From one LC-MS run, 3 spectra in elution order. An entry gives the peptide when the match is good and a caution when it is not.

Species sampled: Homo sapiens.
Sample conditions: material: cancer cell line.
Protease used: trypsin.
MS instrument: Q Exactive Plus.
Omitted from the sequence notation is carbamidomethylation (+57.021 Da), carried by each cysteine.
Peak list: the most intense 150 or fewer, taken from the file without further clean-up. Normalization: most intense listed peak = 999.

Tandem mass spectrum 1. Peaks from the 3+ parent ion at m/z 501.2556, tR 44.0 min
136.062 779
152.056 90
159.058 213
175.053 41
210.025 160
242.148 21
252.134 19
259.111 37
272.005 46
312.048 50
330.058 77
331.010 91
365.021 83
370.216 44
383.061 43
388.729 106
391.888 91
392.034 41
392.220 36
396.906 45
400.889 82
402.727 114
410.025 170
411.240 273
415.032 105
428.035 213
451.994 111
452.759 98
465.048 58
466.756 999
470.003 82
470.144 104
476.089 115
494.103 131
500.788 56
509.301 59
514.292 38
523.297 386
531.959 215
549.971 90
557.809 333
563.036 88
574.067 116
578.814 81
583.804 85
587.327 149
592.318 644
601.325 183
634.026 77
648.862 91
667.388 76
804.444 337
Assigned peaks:
466.756  b9 2+
523.297  b10 2+
804.444  b8
557.809  b11-H3PO4 2+
601.325  b12-H3PO4 2+
402.727  b8 2+
667.388  b7
370.216  b4
514.292  b10-H2O 2+
Peptide call: GGVRPVTHQLS(ph)SLA - highly likely, 85%; alternatively GGVRPVTHQLSS(ph)LA - less likely, 15%
Mass error: -0.0 ppm; Protein match: GEM-interacting protein (GMIP, Q9P107); Neutral mass: 1500.745 Da

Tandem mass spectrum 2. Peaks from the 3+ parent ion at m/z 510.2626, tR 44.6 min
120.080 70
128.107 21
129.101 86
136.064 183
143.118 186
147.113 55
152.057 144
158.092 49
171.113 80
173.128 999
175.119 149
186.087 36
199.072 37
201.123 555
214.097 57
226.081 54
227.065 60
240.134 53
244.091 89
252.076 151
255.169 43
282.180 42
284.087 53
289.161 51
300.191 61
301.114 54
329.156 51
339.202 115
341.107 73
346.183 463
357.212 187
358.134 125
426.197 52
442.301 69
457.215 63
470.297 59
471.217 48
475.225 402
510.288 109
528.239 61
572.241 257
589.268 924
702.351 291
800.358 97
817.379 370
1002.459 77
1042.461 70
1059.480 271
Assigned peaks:
173.128  a2
589.268  y5
201.123  b2
346.183  y3
475.225  y4
817.379  y7
702.351  y6
1059.480  y10
572.241  y5-NH3
357.212  b4
143.118  internal-GI-CO
175.119  y1
358.134  internal-GGQD
339.202  b4-H2O
800.358  y7-NH3
244.091  internal-QD
171.113  internal-GI
1002.459  y9
1042.461  y10-NH3
442.301  a5
457.215  y4-H2O
300.191  b3
470.297  b5
301.114  internal-GQD
289.161  y2
329.156  y3-NH3
158.092  y1-NH3
471.217  internal-QDLN
282.180  b3-H2O
186.087  internal-GQ
Peptide call: SLVGIGGQDLNEGNR - almost certain, 99%
Mass error: +1.2 ppm; Protein match: Plastin-2 (LCP1, P13796); Neutral mass: 1527.766 Da

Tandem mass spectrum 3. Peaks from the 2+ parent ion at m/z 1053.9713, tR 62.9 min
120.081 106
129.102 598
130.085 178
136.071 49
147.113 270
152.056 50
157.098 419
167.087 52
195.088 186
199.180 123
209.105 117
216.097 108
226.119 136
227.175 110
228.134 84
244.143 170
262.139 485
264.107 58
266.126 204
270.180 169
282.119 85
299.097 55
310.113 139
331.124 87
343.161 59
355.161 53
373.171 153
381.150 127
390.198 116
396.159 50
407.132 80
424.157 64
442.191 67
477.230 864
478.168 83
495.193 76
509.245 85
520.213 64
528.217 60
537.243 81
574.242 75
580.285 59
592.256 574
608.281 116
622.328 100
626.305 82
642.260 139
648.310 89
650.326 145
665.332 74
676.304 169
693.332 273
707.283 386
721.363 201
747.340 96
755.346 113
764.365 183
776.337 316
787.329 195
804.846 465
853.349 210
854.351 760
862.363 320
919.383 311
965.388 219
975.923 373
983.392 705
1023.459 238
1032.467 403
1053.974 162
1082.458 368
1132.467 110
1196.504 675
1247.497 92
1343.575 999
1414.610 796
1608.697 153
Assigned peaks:
1343.575  b11
1414.610  b12
129.102  y1-H2O
592.256  b5
262.139  y2
693.332  y6
147.113  y1
764.365  y7
130.085  y1-NH3
676.304  y6-NH3
1053.974  precursor 2+
120.081  imm. F
747.340  y7-NH3
574.242  b5-H2O
Peptide call: GLCFNPM(ox)KS(ph)VLASASWDK - about even, 40%; alternatively other - about even, 60%
Neutral mass: 2105.928 Da